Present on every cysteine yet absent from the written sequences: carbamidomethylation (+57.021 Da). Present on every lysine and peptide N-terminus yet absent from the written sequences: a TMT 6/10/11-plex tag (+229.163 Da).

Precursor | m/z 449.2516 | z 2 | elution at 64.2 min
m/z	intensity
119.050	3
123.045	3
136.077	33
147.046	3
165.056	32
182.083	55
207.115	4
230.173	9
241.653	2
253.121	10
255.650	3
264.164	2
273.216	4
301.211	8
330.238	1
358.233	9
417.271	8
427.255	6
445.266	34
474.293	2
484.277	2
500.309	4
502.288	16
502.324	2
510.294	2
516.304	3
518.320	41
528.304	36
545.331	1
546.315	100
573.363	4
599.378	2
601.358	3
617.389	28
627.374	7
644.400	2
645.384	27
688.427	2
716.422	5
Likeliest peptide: AGSTVAY
Confidence: very strong, 99%
Mods: only the fixed ones | Elemental formula: C37[13C]4H65N8[15N]O13 | Cleavages seen: 6 of 6 | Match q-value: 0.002 | Protein match: Uncharacterized protein (Dhaf_3720, B8FRH6) | Position in protein: 118-124 | Species: Desulfitobacterium hafniense | Precursor neutral mass: 896.489 Da | Cleavage: one end was not made by the enzyme | Order not fixed by the main ion series: none
Labelled peaks: b4 at 546.315; y1 at 182.083; a4 at 518.320; b4-H2O at 528.304; b3 at 445.266; immonium Y at 136.077; a5 at 617.389; b5 at 645.384; y2 at 253.121; intact tag at 230.173; b2 at 358.233; a3 at 417.271; b1 at 301.211; b5-H2O at 627.374; b3-H2O at 427.255; b6 at 716.422; a1 at 273.216; a6 at 688.427; a2 at 330.238

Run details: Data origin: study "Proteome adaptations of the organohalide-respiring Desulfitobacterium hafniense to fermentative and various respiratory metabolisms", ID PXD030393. Origin (species): Desulfitobacterium hafniense DCB-2. The sample: strain: DCB-2; material: cells; extract: OFF-Gel peptide fraction; fraction: 06. Digestion: trypsin. Run on Orbitrap Fusion Lumos, fragmented with HCD.